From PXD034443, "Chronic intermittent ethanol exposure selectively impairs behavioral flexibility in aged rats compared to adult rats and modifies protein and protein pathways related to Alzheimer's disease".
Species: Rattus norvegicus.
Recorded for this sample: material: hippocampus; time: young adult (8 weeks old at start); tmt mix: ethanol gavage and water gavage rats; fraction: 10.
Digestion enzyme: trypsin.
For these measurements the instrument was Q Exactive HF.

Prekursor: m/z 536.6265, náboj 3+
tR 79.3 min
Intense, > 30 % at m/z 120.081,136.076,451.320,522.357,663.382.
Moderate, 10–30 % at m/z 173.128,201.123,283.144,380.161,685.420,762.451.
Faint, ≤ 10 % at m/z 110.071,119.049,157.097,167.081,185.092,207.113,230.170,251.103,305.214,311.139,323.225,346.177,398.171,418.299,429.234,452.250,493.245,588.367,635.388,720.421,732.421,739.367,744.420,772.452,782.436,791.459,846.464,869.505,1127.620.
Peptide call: FYSLLDPSYAK[+304.2071]
Confidence: near certain, 99%
Monoisotopic mass: 1606.8568 Da
Error: +0.6 ppm
Intensity explained: 74%
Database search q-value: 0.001
Measured neutral mass: 1606.858 Da
Interpreted peaks: F immonium (120.081), Y immonium (136.076), int(PS-28) (157.097), int(PS-18) (167.081), int(SL-28) (173.128), int(PS) (185.092), int(SL) (201.123), int(YS) (251.103), a2 (283.144), tag ion (305.214), b2 (311.139), b3-18 (380.161), b3 (398.171), int(SLLD) (429.234), y1 (451.320), b4-18 (493.245), y2 (522.357), y3 (685.420), b6 (739.367), y4 (772.452), y5 (869.505)